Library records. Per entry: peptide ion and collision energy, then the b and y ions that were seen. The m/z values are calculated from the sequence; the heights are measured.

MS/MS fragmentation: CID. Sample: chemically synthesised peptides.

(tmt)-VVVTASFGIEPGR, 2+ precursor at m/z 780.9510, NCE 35
(329.239,74) [b1]
(428.307,32) [b2]
(458.236,3) [y4]
(527.375,26) [b3]
(571.320,3) [y5]
(628.423,25) [b4]
(699.460,13) [b5]
(775.410,2) [y7]
(786.492,6) [b6]
(862.442,17) [y8]
(933.479,20) [y9]
(990.582,18) [b8]
(1034.526,40) [y10]
(1103.666,10) [b9]
(1133.595,36) [y11]
(1232.709,100) [b10]
(1386.783,3) [b12]

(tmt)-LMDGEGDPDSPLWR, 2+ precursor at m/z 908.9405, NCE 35
(343.254,4) [b1]
(474.295,4) [b2]
(571.335,3) [y4]
(589.322,38) [b3]
(646.343,1) [b4]
(658.367,74) [y5]
(775.386,7) [b5]
(832.407,2) [b6]
(870.447,91) [y7]
(947.434,100) [b7]
(1042.495,4) [y9]
(1159.514,37) [b9]
(1228.559,25) [y11]
(1246.546,2) [b10]
(1343.599,2) [b11]
(1456.683,1) [b12]
(1474.627,3) [y13]
(1642.762,1) [b13]

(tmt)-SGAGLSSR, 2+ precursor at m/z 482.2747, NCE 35
(175.119,38) [y1]
(231.637,6) [y4^2+]
(262.151,8) [y2]
(295.666,8) [y6^2+]
(317.202,47) [b1]
(349.183,5) [y3]
(374.224,18) [b2]
(445.261,40) [b3]
(462.267,15) [y4]
(502.282,53) [b4]
(519.289,17) [y5]
(590.326,9) [y6]
(615.366,100) [b5]
(647.347,44) [y7]
(702.398,73) [b6]
(789.430,50) [b7]

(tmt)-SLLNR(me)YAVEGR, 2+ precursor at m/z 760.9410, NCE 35
(232.140,27) [y2]
(317.202,8) [b1]
(361.183,3) [y3]
(414.269,2) [b5^2+]
(430.286,11) [b2]
(432.738,2) [y7^2+]
(460.251,4) [y4]
(489.759,2) [y8^2+]
(495.800,2) [b6^2+]
(531.289,20) [y5]
(543.370,13) [b3]
(546.301,2) [y9^2+]
(580.853,11) [b8^2+]
(602.844,6) [y10^2+]
(645.374,35) [b9^2+]
(657.413,11) [b4]
(673.885,19) [b10^2+]
(694.352,21) [y6]
(827.530,8) [b5]
(864.469,2) [y7]
(978.512,2) [y8]
(990.593,2) [b6]
(1061.630,6) [b7]
(1091.596,1) [y9]
(1160.699,8) [b8]
(1289.741,100) [b9]
(1346.763,20) [b10]

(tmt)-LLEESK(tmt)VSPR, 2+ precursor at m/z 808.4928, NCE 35
(272.172,13) [y2]
(343.254,52) [b1]
(359.204,13) [y3]
(408.269,4) [y5^2+]
(451.785,17) [y6^2+]
(456.338,48) [b2]
(458.272,20) [y4]
(516.306,19) [y7^2+]
(579.860,20) [b6^2+]
(585.381,56) [b3]
(629.395,41) [b7^2+]
(637.369,28) [y9^2+]
(672.911,48) [b8^2+]
(714.424,80) [b4]
(721.437,20) [b9^2+]
(801.456,11) [b5]
(815.530,9) [y5]
(902.562,78) [y6]
(1031.605,59) [y7]
(1158.714,22) [b6]
(1160.647,48) [y8]
(1257.782,22) [b7]
(1273.731,100) [y9]
(1344.814,26) [b8]
(1441.867,22) [b9]

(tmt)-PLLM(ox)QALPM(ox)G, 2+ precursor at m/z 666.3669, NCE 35
(223.075,2) [y2]
(320.127,63) [y3]
(433.212,5) [y4]
(504.249,3) [y5]
(553.391,5) [b3]
(632.307,2) [y6]
(700.427,2) [b4]
(779.343,1) [y7]
(828.485,2) [b5]
(899.522,7) [b6]
(1012.606,100) [b7]